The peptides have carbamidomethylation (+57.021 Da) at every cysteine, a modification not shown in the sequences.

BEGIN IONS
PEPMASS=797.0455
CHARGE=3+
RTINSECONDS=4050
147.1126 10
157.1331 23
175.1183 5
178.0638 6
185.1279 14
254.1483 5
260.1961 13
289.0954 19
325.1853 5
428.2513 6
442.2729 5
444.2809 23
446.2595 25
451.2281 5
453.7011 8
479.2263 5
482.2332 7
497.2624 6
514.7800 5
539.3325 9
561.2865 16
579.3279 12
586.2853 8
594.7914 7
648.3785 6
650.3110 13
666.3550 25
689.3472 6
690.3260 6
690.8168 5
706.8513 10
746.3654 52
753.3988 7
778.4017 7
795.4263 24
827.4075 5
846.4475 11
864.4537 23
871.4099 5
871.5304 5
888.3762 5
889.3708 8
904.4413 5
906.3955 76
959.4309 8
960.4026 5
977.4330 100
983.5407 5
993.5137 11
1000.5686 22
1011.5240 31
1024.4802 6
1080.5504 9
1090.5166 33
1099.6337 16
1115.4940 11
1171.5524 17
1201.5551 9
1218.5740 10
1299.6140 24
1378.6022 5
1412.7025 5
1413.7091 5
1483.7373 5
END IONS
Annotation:
y1 +K: 147.1126
y2 +L: 260.1961
y4 +GQ(deam): 446.2595
y5 +D: 561.2865
y6 +Q: 689.3472
y7 +G: 746.3654
y8 +C: 906.3955
y8++: 453.7011
y9 +A: 977.4330
y10 +L: 1090.5166
y11 +Q: 1218.5740
y12 +C: 1378.6022
b2 +AL: 185.1279
b6: 579.3279
b7 +S: 666.3550
b9 +PT: 864.4537
b10 +F: 1011.5240
b11 +C: 1171.5524
b11++: 586.2853
b12 +Q: 1299.6140
b12++: 650.3110
b13 +L: 1412.7025
b13++: 706.8513
b14 +A: 1483.7373
y4-H2O: 428.2513
y8-NH3: 889.3708
y9-H2O: 959.4309
y9-NH3: 960.4026
y11-NH3: 1201.5551
b3-H2O: 254.1483
b4-H2O: 325.1853
b9-H2O: 846.4475
b10-H2O: 993.5137
b10-H2O++: 497.2624
a2: 157.1331
internal-CQ: 289.0954
b13 iso1: 1413.7091
Best match: ALSAVHSPTFCQLACGQDGQ(deam)LK, 99%
Molecular formula: C101H161N29O34S2 | Theoretical neutral mass: 2388.1202 Da | Precursor mass error: -2.3 ppm | Explained intensity: 74% | Cleavages seen: 15 of 21 | Species: Homo sapiens

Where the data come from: Sample: Homo sapiens. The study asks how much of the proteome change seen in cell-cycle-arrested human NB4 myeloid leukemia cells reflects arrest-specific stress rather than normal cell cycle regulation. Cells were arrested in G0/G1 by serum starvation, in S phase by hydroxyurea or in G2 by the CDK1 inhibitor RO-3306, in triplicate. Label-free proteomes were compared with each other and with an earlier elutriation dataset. Sample details: strain: NB4; material: cells; medium: RPMI-1640; method: label-free nanoLC-MS/MS, Q Exactive, Top10 HCD. Proteolytic enzyme: trypsin. The technique used to fragment the peptides was HCD.